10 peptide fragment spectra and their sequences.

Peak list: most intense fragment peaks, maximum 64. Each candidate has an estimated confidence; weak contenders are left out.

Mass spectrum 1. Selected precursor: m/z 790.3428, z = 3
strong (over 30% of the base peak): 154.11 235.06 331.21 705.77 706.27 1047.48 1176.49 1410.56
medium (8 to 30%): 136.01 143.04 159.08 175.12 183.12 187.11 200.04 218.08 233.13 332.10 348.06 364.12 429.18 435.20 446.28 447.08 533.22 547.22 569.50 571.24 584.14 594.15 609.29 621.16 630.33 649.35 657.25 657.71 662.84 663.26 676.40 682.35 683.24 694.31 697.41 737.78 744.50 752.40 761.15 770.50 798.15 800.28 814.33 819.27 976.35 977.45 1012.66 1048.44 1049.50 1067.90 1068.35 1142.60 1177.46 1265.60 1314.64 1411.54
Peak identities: immonium W = 159.08, y1 = 175.12, b2 = 235.06, y3 = 331.21, b3 = 348.06, y4-NH3 = 429.18, y4 = 446.28, y5 = 547.22, y11++ = 657.25, y6 = 676.40, b12++ = 697.41, y12++ = 706.27, y13-H2O++ = 770.50, y8 = 976.35, y8 13C = 977.45, y9 = 1047.48, y18++ = 1068.35, y10 = 1176.49, y10 13C = 1177.46, y12 = 1410.56, y12 13C = 1411.54
Interpretation: SM[Oxidation]IFDDSFPHEAWNETDGVR 99%
Mods: oxidation on M2
Elemental formula: C103H145N27O36S
Precursor neutral mass: 2368.007 Da
Order not shown by the fragments: S1-M2, F4-F8, W13-N14, G18-V19

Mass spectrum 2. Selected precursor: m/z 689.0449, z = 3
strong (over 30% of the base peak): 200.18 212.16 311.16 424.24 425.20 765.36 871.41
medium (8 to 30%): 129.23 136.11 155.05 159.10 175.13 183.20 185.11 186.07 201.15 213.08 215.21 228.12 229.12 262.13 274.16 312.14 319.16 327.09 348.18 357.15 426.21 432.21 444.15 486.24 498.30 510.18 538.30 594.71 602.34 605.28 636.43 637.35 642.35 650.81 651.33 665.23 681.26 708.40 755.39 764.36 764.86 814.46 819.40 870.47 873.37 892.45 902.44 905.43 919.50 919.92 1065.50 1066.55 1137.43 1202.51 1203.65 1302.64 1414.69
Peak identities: immonium Y = 136.11, a2 = 200.18, b2 = 228.12, y2 = 262.13, y3 = 425.20, b8++ = 432.21, y4 or b5 = 538.30, b11++ = 650.81, b13-H2O++ or y12-H2O++ = 755.39, y12++ or b13++ = 764.86, y6 = 765.36, y14++ = 871.41, y7 = 902.44, y15++ = 919.50, y8 = 1065.50, y9 = 1202.51, y11 or b12 = 1414.69
Interpretation: NLPNVLLVHYHNLIYDK 99%
Mods: none
Elemental formula: C97H149N25O25
Precursor neutral mass: 2064.113 Da
Order not shown by the fragments: N1-L2, N4-V8, N12-I14, D16-K17

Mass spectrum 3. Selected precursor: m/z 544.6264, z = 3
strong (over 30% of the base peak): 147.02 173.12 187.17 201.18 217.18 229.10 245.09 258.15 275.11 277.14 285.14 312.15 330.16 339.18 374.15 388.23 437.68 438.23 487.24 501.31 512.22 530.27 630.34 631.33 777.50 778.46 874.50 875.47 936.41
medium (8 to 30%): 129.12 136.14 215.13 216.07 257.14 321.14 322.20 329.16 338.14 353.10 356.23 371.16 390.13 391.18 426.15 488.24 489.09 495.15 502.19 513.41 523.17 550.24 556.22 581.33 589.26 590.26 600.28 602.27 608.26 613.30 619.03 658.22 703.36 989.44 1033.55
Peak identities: y1-H2O = 129.12, y1 = 147.02, a2 = 173.12, b2 = 201.18, y2-H2O = 257.14, y2 = 275.11, b6++ = 322.20, y3 = 388.23, y7++ = 437.68, y8++ = 495.15, y4 = 501.31, y4 13C = 502.19, b5-H2O = 512.22, b5 = 530.27, y10++ = 602.27, y5-NH3 = 613.30, y5 = 630.34, y5 13C = 631.33, y6 = 777.50, y6 13C = 778.46, y7 = 874.50, y7 13C = 875.47, y8 = 989.44
Interpretation: SLNNTLDPFELIQK 99%
Mods: none
Elemental formula: C73H118N18O24
Precursor neutral mass: 1630.857 Da
Order not shown by the fragments: S1-L2

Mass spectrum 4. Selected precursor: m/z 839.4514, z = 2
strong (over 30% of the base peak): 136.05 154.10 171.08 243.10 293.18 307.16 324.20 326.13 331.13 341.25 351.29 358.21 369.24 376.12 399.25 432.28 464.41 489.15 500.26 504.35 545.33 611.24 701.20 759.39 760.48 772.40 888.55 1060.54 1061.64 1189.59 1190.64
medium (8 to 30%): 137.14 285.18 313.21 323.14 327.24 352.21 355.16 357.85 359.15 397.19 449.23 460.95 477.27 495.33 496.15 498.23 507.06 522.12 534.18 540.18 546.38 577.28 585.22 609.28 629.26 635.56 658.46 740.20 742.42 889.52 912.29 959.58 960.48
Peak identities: immonium Y = 136.05, y3-H2O = 313.21, y3 = 331.13, b3 = 376.12, y4 = 432.28, b4 = 489.15, y5 = 545.33, y5 13C = 546.38, y6 = 658.46, b6-H2O = 701.20, y7-NH3 = 742.42, y7 = 759.39, y8 = 888.55, y8 13C = 889.52, y9 = 959.58, y10 = 1060.54, y10 13C = 1061.64, y11 = 1189.59, y11 13C = 1190.64
Interpretation: [Gln->pyro-Glu]-QTYLETAETLLTALK 99%
Mods: cyclisation to pyroglutamate on the N-terminus
Elemental formula: C76H124N16O26
Precursor neutral mass: 1676.888 Da
Order not shown by the fragments: Q1-Y3, A13-K15

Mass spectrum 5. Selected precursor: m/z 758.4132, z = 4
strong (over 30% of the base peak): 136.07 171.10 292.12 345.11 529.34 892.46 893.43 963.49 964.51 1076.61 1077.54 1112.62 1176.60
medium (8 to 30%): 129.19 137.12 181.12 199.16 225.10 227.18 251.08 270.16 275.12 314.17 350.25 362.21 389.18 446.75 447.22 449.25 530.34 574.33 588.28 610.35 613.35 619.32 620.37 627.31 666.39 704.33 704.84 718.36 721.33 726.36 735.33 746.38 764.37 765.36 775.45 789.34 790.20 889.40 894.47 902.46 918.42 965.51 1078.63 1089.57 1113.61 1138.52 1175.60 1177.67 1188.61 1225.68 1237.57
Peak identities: immonium Y = 136.07, b2 = 171.10, b3 = 270.16, y8++ = 446.75, y5 = 529.34, y5 13C = 530.34, y11++ = 588.28, b6 = 619.32, y6 = 666.39, b13++ = 704.33, b7 = 775.45, y8 = 892.46, y8 13C = 893.43, y9 = 963.49, y9 13C = 964.51, y10 = 1076.61, y10 13C = 1077.54, y11 = 1175.60
Interpretation: IGVFTTRPDTVYGVSYVVLAPEHPLTAK 90%
Mods: none
Elemental formula: C141H220N34O40
Precursor neutral mass: 3029.624 Da
Order not shown by the fragments: I1-G2, F4-T6, P8-G13, V14-V17, P21-E22, P24-K28

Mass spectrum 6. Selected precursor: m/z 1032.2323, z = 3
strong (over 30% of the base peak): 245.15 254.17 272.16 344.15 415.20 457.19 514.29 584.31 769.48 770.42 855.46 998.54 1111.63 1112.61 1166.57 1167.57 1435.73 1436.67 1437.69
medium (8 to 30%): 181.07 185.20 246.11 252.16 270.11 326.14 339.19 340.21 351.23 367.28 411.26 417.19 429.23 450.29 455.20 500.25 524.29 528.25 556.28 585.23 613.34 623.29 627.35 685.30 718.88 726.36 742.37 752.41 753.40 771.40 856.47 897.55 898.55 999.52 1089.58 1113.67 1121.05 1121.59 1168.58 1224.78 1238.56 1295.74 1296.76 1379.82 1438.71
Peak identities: y2 = 246.11, a4 = 429.23, b4 = 457.19, a5 or y9++ = 500.25, b5 = 528.25, y10++ = 556.28, b6 = 627.35, b7 = 726.36, y7-NH3 = 752.41, y7 = 769.48, b8 = 855.46, b8 13C = 856.47, y8 = 897.55, y8 13C = 898.55, y9 = 998.54, y9 13C = 999.52, y10 = 1111.63, y20++ = 1121.05, y11 = 1224.78, y12 = 1295.74, y12 13C = 1296.76
Interpretation: IPM[Oxidation]VAVVEPLDEETLM[Oxidation]AILTKPQNALVK 90%
Mods: oxidation on M3 and oxidation on M16
Elemental formula: C138H236N32O43S2
Precursor neutral mass: 3093.675 Da
Order not shown by the fragments: I1-V4, P9-M16, P22-L26, V27-K28

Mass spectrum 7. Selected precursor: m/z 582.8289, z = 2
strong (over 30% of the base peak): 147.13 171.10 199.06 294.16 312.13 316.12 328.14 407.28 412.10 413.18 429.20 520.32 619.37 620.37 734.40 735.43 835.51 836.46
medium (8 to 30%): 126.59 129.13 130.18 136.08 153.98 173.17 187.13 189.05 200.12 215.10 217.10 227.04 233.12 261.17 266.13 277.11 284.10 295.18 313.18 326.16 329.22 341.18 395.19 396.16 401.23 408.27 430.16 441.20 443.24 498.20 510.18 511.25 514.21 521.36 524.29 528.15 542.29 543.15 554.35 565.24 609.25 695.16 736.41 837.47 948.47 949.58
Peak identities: y1-H2O = 129.13, y1 = 147.13, a2 = 189.05, b2-H2O = 199.06, b2 = 217.10, y2-NH3 = 277.11, y2 = 294.16, b3-H2O = 312.13, y3 = 407.28, y3 13C = 408.27, y4 = 520.32, y4 13C = 521.36, b5-H2O = 528.15, y5 = 619.37, y6 = 734.40, y7 = 835.51, y8 = 948.47, y8 13C = 949.58
Interpretation: ESLTDVLLFK 99%
Mods: none
Elemental formula: C54H89N11O17
Precursor neutral mass: 1163.643 Da
Order not shown by the fragments: E1-S2

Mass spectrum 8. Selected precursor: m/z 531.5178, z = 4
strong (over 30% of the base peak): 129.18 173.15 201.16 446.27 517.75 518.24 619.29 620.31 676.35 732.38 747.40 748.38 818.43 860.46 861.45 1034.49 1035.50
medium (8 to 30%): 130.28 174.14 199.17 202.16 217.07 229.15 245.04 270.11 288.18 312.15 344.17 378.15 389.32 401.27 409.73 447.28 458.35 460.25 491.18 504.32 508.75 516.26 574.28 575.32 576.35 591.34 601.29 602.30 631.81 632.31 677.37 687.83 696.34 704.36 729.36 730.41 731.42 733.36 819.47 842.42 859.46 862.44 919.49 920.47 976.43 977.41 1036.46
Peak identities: y1-H2O = 129.18, y5++ = 288.18, y3 or b3 = 389.32, y8++ = 409.73, y4 = 446.27, y4 13C = 447.28, y9++ = 460.25, b4 = 504.32, y10++ = 517.75, y11++ = 574.28, y5 = 575.32, y5 13C = 576.35, a5 = 591.34, b5-H2O = 601.29, b5 = 619.29, b5 13C = 620.31, y12++ = 632.31, y6 = 676.35, y6 13C = 677.37, y13++ = 696.34, a6 = 704.36, y7-H2O = 729.36, y7-NH3 = 730.41, b6 = 732.38, b6 13C = 733.36, y7 = 747.40, y7 13C = 748.38, y8 = 818.43, y8 13C = 819.47, y9 = 919.49, y9 13C = 920.47, b8 = 976.43, y10 = 1034.49, y10 13C = 1035.50
Interpretation: KIFDDLEDIDTAATEGNKK 99%
Mods: none
Elemental formula: C91H147N23O35
Precursor neutral mass: 2122.042 Da
Order not shown by the fragments: K1-D4, G16-K19

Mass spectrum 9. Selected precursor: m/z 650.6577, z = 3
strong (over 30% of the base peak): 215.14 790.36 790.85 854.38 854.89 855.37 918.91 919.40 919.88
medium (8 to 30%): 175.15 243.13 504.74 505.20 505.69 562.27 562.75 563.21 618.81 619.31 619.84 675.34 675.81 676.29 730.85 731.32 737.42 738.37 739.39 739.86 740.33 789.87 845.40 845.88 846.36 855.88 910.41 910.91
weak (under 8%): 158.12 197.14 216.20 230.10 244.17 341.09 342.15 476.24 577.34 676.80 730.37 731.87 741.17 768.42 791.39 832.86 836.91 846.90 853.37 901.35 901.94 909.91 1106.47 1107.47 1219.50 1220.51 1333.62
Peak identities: y1-NH3 = 158.12, y1 = 175.15, a2 = 215.14, b2 = 243.13, y4 = 476.24, y8++ = 505.20, y9++ = 562.27, y5 = 577.34, y10++ = 618.81, y11++ = 675.34, y12-H2O++ = 730.37, y6 = 737.42, y6 13C = 738.37, y12++ = 739.86, y13++ = 790.36, b14++ or y14-H2O++ = 845.40, y14++ = 854.89, y15-H2O++ = 909.91, y15++ = 919.40, y9-NH3 = 1106.47, y10-NH3 = 1219.50, y10-NH3 13C = 1220.51
Interpretation: LEETQLLDRDC[Carbamidomethyl]TTLSR 99%
Mods: carbamidomethylation on C11
Elemental formula: C79H136N24O31S
Precursor neutral mass: 1948.951 Da
Order not shown by the fragments: R9-D10, T13-S15

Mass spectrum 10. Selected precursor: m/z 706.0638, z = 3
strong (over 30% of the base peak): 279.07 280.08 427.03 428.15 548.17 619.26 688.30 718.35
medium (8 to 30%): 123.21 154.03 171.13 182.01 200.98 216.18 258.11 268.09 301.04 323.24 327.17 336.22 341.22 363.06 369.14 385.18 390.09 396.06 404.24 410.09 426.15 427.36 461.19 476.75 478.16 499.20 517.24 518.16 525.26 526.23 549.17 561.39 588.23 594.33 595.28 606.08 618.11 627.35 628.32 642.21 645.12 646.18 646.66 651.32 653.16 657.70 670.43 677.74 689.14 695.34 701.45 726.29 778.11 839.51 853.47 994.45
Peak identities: b2 = 200.98, b3 or y2-H2O = 258.11, y4 = 390.09, b11++ = 476.75, b6 = 499.20, b12-H2O++ = 517.24, y6 = 548.17, y6 13C = 549.17, y7 = 619.26, y8 = 718.35, b10 = 853.47, y10 = 994.45
Interpretation: ISGGLALIGAVVAEFVAGTGGTR 90%
Mods: none
Elemental formula: C94H158N26O29
Precursor neutral mass: 2115.170 Da
Order not shown by the fragments: I1-S2, G3-A6, L7-A10, V12-A13, E14-F15, G18-T19, G20-R23

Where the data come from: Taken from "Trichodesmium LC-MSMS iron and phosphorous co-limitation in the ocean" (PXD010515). Origin (species): Trichodesmium erythraeum IMS101. enzyme=trypsin. Instrument for these spectra: Orbitrap Fusion. Fragments were measured at unit resolution, so match them within 0.5 m/z.